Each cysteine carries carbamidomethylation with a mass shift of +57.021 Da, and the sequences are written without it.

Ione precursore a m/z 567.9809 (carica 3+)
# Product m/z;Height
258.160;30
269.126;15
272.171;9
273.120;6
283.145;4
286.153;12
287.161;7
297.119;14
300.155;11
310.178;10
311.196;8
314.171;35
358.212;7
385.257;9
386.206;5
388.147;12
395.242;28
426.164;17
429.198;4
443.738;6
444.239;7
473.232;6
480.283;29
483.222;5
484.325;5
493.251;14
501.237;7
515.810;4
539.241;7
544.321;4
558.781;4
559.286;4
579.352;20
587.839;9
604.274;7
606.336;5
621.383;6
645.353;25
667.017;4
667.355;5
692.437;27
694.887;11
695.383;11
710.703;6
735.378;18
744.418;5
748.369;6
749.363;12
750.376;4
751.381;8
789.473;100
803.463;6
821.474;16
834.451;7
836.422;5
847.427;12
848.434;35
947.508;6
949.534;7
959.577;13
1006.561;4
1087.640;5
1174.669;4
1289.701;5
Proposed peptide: VDVVDSGAGIPAHVLPR
How sure: 99%
Mods: none
Explained intensity: 40%
Cleavages seen: 12 of 16
Measured neutral mass: 1700.921 Da
Explained peaks: {"y2": 272.171, "y3": 385.257, "y4": 484.325, "y5": 621.383, "y5(2+)": 311.196, "y7": 789.473, "y7(2+)": 395.242, "y9": 959.577, "y10(2+)": 515.810, "y11": 1087.640, "y11(2+)": 544.321, "y12": 1174.669, "y12(2+)": 587.839, "y13": 1289.701, "y13(2+)": 645.353, "y14(2+)": 694.887, "y15(2+)": 744.418, "b3": 314.171, "int. SGAG": 273.120, "int. DVVD": 429.198, "y14(2+)+i": 695.383}

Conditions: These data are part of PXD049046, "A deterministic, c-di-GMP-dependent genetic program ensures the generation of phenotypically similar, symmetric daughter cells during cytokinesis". The biological material was derived from Myxococcus xanthus. Sample conditions: material: cells; treatment: biotin 100 µM and cephalexin 35 µg/ml; time: 4 h; medium: 1% CTT liquid medium; extract: streptavidin enrichment of biotinylated proteins, on-bead tryptic digest. Proteins were subjected to digestion with trypsin. Instrument used: Orbitrap Exploris 480. Fragmentation used: HCD.